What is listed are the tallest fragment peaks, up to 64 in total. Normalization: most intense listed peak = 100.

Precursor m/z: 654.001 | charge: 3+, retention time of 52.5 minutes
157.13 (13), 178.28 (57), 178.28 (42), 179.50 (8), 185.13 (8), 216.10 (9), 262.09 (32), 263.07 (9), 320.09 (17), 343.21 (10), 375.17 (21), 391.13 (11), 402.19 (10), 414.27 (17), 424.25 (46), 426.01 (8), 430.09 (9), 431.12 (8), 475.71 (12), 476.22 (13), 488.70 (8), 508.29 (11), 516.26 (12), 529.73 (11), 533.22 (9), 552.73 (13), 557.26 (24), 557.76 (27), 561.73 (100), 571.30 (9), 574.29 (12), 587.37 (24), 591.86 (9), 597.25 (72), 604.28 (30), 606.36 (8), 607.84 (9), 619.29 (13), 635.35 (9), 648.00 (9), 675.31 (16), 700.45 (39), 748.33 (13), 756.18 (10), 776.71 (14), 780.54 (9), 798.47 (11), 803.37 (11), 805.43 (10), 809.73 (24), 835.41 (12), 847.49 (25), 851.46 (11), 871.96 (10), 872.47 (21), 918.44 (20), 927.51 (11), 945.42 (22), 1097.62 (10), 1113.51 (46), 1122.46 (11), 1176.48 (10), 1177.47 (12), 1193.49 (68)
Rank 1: RFLAVLM(+15.99)PAFEYEETK
Confidence: highly likely, 90%
Formula: C91H138N20O26S; Monoisotopic mass: 1958.9812 Da; From protein: DNA topoisomerase 3 (topB, P96583); Protein positions: 394-409; Residues whose order the peaks leave open: R1-V5, P8-A9, F10-K16
Fragment ions: y7 945.42; y9 1113.51; y9++ 557.26; b5 587.37; b6 700.45; b7 847.49; b7++ 424.25; b9++ 508.29; b8-NH3 927.51; parent-H2O+++ 648.00; y9++ isotope 557.76

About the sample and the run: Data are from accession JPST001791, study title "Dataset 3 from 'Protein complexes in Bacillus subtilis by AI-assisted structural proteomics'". This sample is of Bacillus subtilis subsp. subtilis str. 168 origin. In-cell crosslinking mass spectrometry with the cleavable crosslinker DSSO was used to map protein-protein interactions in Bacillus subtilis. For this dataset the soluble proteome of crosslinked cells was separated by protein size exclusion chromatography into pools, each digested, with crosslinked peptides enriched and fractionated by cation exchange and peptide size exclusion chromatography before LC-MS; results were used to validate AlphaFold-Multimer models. Sample details: strain: 168; material: cells, soluble proteome; treatment: in-cell crosslinking with DSSO; extract: crosslinked peptides enriched by cation exchange and size exclusion chromatography. Peptides were produced with trypsin as the protease. Mass spectrometer: Orbitrap Fusion Lumos.